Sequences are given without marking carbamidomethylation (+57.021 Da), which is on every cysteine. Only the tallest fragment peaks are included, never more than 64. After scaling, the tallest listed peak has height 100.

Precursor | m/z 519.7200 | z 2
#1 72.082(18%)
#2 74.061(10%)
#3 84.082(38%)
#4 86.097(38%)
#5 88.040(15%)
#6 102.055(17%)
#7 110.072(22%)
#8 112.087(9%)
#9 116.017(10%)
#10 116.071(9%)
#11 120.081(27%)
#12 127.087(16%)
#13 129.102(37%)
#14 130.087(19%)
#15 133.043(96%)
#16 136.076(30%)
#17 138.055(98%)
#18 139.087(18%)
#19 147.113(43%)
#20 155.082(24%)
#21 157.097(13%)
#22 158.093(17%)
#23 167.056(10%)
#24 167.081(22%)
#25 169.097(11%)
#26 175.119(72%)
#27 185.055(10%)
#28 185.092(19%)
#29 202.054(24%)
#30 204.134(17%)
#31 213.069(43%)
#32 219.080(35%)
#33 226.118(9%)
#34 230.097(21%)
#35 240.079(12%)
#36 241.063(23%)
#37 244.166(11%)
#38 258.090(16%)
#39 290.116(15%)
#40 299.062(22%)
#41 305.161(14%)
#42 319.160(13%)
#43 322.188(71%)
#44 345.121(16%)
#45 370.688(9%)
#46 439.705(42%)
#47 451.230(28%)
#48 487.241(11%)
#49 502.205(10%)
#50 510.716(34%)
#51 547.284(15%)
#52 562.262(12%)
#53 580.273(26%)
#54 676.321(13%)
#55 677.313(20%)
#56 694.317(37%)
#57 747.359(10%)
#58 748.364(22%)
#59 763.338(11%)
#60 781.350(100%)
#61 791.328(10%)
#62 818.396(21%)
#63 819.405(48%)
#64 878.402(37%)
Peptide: CPSNEEFR
Certainty: 0.99
Modifications: only the fixed ones | Chemical formula: C42H63N13O16S | Calculated monoisotopic mass: 1037.4236 Da | Matched intensity: 47% | Source protein: TIL domain-containing protein (C10G8.4, Q94162) | Protein's organism: Caenorhabditis elegans | Order not shown by the fragments: none
Ions assigned: {"175.119": "y1", "322.188": "y2", "451.230": "y3", "580.273": "y4", "694.317": "y5", "781.350": "y6", "878.402": "y7", "439.705": "y7²⁺", "258.090": "b2", "345.121": "b3", "158.093": "y1-NH3", "305.161": "y2-NH3", "562.262": "y4-H2O", "763.338": "y6-H2O", "240.079": "b2-H2O", "133.043": "a1", "230.097": "a2", "510.716": "precursor-H2O²⁺", "157.097": "int PS-CO", "167.081": "int PS-H2O", "185.092": "int PS", "102.055": "imm(E)", "112.087": "imm(R-NH3)", "120.081": "imm(F)"}

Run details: Organisms in this study: Caenorhabditis elegans and Homo sapiens. The peptides result from digestion with trypsin. Recorded with HCD fragmentation (instrument: Q Exactive HF).